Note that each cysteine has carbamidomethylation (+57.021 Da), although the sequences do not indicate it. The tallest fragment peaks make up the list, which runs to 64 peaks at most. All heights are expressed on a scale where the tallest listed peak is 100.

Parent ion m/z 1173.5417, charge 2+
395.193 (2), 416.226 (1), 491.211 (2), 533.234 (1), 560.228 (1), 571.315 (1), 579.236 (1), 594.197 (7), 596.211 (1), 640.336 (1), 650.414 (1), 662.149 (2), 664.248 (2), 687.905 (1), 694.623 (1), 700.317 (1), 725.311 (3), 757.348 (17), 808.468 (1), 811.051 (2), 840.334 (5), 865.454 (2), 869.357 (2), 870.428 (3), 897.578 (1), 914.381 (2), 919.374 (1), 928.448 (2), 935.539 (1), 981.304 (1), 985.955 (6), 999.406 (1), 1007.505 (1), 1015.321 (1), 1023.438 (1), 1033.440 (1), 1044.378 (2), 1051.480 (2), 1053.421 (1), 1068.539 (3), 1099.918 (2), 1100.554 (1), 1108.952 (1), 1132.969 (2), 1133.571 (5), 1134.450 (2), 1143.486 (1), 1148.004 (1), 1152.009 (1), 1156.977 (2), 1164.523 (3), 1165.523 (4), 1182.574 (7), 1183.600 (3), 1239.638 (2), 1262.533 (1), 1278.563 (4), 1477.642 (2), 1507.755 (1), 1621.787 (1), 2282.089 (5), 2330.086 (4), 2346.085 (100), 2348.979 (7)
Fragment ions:
  395.193 y3 +M[Oxidation]TK
  757.348 y7
  870.428 y8 +I
  1068.539 y10 +PT
  1182.574 y11 +N
  1621.787 y15
  928.448 y17^2 +SF
  985.955 y18^2 +D
  491.211 b4
  725.311 b6 +SF
  840.334 b7 +D
  1164.523 b10 +PNI
  1278.563 b11 +N
  560.228 b5-H2O
  919.374 b8-H2O
  1033.440 b9-H2O
  2346.085 precursor
  1165.523 b10 isotope
Best match: FVEDSFDPNINPTIGASFM[Oxidation]TK
Reliability: 90%
Lower-ranked matches: nothing close
Formula: C105H156N24O35S; Monoisotopic mass: 2345.0886 Da; Explained intensity: 64%; Species: Bos taurus

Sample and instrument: The sample comes from Bos taurus. Conditions of this sample: strain: Holstein (donor dams); material: pooled embryos; setting: developed in vivo; time: 8-12 cell stage. The proteins had been digested by trypsin. Acquisition instrument: timsTOF Pro.